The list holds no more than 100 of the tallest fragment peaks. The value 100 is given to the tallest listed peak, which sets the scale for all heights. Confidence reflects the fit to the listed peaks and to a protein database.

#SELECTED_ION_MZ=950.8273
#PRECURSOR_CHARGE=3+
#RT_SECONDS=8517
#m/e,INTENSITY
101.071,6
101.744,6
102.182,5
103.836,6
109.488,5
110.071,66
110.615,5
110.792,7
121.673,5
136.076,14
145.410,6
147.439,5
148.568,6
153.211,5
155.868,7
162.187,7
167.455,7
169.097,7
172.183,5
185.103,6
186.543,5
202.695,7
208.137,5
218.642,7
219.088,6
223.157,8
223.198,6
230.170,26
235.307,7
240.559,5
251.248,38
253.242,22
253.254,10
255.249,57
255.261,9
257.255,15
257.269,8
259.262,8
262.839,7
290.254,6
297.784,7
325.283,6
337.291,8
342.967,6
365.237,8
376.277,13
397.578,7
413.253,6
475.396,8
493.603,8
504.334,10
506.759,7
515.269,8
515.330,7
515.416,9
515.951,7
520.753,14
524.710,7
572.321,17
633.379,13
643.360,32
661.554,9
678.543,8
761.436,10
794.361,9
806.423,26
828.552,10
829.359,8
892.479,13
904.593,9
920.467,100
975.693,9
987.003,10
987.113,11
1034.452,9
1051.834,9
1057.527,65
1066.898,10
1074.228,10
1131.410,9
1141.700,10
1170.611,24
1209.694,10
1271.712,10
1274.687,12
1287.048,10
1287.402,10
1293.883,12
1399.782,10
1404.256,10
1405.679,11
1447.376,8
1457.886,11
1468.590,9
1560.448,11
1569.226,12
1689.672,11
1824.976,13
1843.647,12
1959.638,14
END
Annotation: 376.277 y1 +K(tmt); 504.334 y2 +Q; 633.379 y3 +E; 761.436 y4 +Q; 1274.687 y9; 572.321 b3 +(tmt)-VNE; 643.360 b4 +A; 806.423 b5 +Y; 920.467 b6 +N; 1057.527 b7 +H; 1170.611 b8 +L; 520.753 b7-17^2; 892.479 a6; 101.071 immonium Q; 110.071 immonium H; 136.076 immonium Y; 230.170 whole tag
Best match: (tmt)-VNEAYNHLFQMLGQSQQEQK(tmt)
Probability correct: 0.99
PTMs: a TMT 6/10/11-plex tag on the N-terminus and a TMT 6/10/11-plex tag on K20
Chemical formula: C119[13C]8H198N32[15N]2O38S
Calculated monoisotopic mass: 2849.4536 Da
Error: +2.3 ppm
Intensity explained: 37%
Source protein: Serpin domain-containing protein (A0A3Q2DLZ7)
Neutral mass: 2849.460 Da
Residues the ladder does not order: V1-E3, F9-M11, L12-Q16

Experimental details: Source organism: Cyprinodon variegatus. Liver proteins extracted in urea/thiourea/CHAPS by sonication, acetone precipitated, trypsin digested, TMT10-plex labelled, pooled, high-pH reversed-phase fractionated into 8 fractions; nanoLC (EASY-nLC) ESI-MS/MS on LTQ Orbitrap Elite. The sample: run type: fraction series; material: liver; sex: male; TMT mix: 5 ethinyl estradiol 100 ng/L pools and 5 solvent control (DMSO) pools; time: 7 days exposure. Proteins were subjected to digestion with trypsin. The instrument used was LTQ Orbitrap Elite.